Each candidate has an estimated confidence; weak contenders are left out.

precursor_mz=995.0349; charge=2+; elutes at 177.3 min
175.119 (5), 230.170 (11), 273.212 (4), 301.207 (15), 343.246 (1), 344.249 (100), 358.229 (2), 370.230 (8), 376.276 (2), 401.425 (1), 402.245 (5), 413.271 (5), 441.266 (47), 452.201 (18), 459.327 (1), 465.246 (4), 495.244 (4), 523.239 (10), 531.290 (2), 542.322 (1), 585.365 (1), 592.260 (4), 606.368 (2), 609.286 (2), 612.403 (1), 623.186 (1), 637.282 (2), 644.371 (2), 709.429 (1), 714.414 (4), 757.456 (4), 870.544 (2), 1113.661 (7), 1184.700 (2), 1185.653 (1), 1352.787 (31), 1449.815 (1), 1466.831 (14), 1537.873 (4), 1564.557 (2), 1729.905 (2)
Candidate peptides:
1) (tmt)-AC(triox)ANPAAGSVILLENLR: good
Formula: C81[13C]4H146N23[15N]O28S
Mass error: -0.6 ppm
Share of listed intensity explained: 43%
Bonds covered: 12 of 16
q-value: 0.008
Source protein: Phosphoglycerate kinase 1 (PGK1, P00558)
Taxon: Homo sapiens
Stretches of unproven order: P5-A6, G8-V10, N15-L16
Ions assigned: y1 (175.119), y3 (402.245), y4 (531.290), y5 (644.371), y6 (757.456), y7 (870.544), y10 (1113.661), y11 (1184.700), y13 (1352.787), y14 (1466.831), y15 (1537.873), b1 (301.207), b2 (452.201), b3 (523.239), b4 (637.282), y14-NH3 (1449.815), a1 (273.212), a3 (495.244), a4 (609.286), cleaved tag (230.170)

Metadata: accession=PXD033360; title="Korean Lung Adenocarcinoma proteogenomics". Sample: Homo sapiens. The sample: material: lung tissue; clinical group: never-smoker lung adenocarcinoma without EGFR or ALK alteration; extract: tryptic peptides, high-pH reversed-phase fraction, global proteome; fraction: 16. For digestion, trypsin was used. Run on Q Exactive, fragmented with HCD.